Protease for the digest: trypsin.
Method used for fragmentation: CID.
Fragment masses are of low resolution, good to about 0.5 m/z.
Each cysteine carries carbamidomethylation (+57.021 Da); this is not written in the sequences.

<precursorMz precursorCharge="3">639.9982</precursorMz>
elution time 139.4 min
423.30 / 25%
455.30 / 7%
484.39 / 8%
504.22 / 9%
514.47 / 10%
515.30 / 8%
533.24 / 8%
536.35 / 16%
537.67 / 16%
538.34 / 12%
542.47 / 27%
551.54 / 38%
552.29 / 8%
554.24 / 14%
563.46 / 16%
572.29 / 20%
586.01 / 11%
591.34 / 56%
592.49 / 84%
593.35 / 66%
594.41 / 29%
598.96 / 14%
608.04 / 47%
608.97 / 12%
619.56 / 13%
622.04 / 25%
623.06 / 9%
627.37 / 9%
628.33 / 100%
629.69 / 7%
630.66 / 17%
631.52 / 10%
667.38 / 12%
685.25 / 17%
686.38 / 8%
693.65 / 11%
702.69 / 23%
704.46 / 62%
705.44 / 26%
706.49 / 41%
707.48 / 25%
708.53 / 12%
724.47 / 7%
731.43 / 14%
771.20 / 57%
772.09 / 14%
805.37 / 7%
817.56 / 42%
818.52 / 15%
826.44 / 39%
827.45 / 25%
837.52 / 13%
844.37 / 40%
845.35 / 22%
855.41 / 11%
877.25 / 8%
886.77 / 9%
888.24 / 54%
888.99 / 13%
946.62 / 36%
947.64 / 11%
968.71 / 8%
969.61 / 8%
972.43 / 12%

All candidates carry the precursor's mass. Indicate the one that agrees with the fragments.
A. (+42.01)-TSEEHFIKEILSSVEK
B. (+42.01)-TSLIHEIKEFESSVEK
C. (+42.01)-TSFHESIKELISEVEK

Answer: C, (+42.01)-TSFHESIKELISEVEK.

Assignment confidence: 0.99
Interpreted peaks: 592.49: y15^3 | 704.46: y6 | 771.20: y13^2 | 591.34: y5 | 888.24: y15^2 | 608.04: b10^2 | 817.56: y7 | 844.37: b7 or y14^2 | 826.44: b7-H2O | 551.54: b9^2 | 946.62: y8 | 705.44: y6 13C | 827.45: b7-H2O 13C | 702.69: y12^2 | 818.52: y7 13C | 731.43: b6 | 947.64: y8 13C | 504.22: y4 | 886.77: b15^2